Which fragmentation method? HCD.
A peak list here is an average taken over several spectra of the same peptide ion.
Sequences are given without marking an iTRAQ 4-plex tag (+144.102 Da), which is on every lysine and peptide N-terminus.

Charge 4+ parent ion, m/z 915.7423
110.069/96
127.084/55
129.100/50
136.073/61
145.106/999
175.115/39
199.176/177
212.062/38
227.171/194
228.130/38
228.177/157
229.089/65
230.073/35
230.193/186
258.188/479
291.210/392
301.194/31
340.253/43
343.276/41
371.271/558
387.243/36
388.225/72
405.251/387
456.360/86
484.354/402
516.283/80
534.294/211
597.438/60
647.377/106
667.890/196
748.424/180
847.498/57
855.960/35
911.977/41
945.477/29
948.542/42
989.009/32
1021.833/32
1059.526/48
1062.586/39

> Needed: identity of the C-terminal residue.
The residue is lysine (K).

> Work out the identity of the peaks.
291.21,y1 +K
405.25,y2 +N
534.29,y3 +E
647.38,y4 +I
748.42,y5 +T
847.50,y6 +V
948.54,y7 +T
1062.59,y8 +N
667.89,y9^2 +K
855.96,y12^2 +NFD
989.01,y14^2 +HE
945.48,y20^3
1021.83,y22^3 +ND
1059.53,y23^3 +I
258.19,b1 +I
371.27,b2 +I
484.35,b3 +I
597.44,b4 +I
387.24,y2-H2O
388.23,y2-NH3
516.28,y3-H2O
911.98,y13-NH3^2
230.19,a1
343.28,a2
456.36,a3
199.18,int II-CO
227.17,int II
228.13,int IN
229.09,int NN
230.07,int ND
340.25,int III
110.07,immonium H
145.11,cleaved tag

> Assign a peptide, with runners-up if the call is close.
IIIINDNNNNKEHENFDKNTVTIENK
Confidence: 0.99
Not ruled out: none